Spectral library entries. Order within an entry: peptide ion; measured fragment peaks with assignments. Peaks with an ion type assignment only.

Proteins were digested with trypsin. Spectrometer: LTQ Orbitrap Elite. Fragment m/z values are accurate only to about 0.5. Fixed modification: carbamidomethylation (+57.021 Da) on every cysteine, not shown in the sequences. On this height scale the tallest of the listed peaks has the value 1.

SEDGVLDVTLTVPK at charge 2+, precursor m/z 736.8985
226.19 | 0.07 "y2-H2O"
244.14 | 0.31 "y2"
332.13 | 0.07 "b3"
343.12 | 0.16 "y3"
371.25 | 0.07 "b4-H2O"
444.20 | 0.10 "y4"
460.21 | 0.09 "a5"
470.13 | 0.17 "b5-H2O"
488.20 | 0.18 "b5"
489.26 | 0.07 "b5 isotope"
583.30 | 0.09 "b6-H2O"
601.24 | 0.16 "b6"
628.98 | 0.10 "y12++"
658.36 | 0.34 "y6"
716.26 | 0.11 "b7"
757.48 | 0.18 "y7"
872.49 | 0.45 "y8"
873.62 | 0.19 "y8 isotope"
985.65 | 1.00 "y9"
986.63 | 0.26 "y9 isotope"
1112.56 | 0.16 "b11-H2O"
1130.64 | 0.21 "b11"
1131.59 | 0.06 "b11 isotope"
1141.75 | 0.07 "y11"
1211.61 | 0.25 "b12-H2O"
1212.65 | 0.10 "b12-H2O isotope"
1229.57 | 0.09 "b12"
1256.66 | 0.10 "y12"
Match probability: 99%

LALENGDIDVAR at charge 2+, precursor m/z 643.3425
246.17 | 0.14 "y2"
298.26 | 0.18 "b3"
427.36 | 0.17 "b4"
428.31 | 0.07 "b4 isotope"
460.23 | 0.40 "y4"
513.34 | 0.08 "a5"
524.43 | 0.07 "b5-NH3"
541.35 | 0.14 "b5"
551.47 | 1.00 "y10++"
573.36 | 0.33 "y5"
581.41 | 0.11 "b6-NH3"
587.13 | 0.14 "y11++"
598.28 | 0.07 "b6"
634.69 | 0.63 "prec-H2O++"
688.48 | 0.24 "y6"
745.47 | 0.42 "y7"
746.42 | 0.15 "y7 isotope"
859.49 | 0.70 "y8"
860.66 | 0.21 "y8 isotope"
988.48 | 0.36 "y9"
1084.56 | 0.07 "y10-NH3"
1101.62 | 0.09 "y10"
1102.60 | 0.07 "y10 isotope"
Match probability: 99%

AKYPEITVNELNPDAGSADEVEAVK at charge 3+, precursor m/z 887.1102
446.29 | 0.22 "y4"
644.57 | 1.00 "y13++"
702.33 | 0.34 "b6"
842.55 | 0.13 "y8-H2O"
860.55 | 0.33 "y8"
936.25 | 0.11 "b18++"
947.69 | 0.22 "y9"
979.81 | 0.11 "y19++"
1004.67 | 0.58 "y10"
1005.67 | 0.38 "y10 isotope"
1016.76 | 0.18 "b9"
1058.28 | 0.11 "b20++"
1075.88 | 0.51 "y11"
1107.92 | 0.13 "b21++"
1145.80 | 0.31 "b10"
1258.74 | 0.13 "b11"
1287.75 | 0.94 "y13"
1288.95 | 0.48 "y13 isotope"
1372.67 | 0.35 "b12"
1401.82 | 0.15 "y14"
Match probability: 99%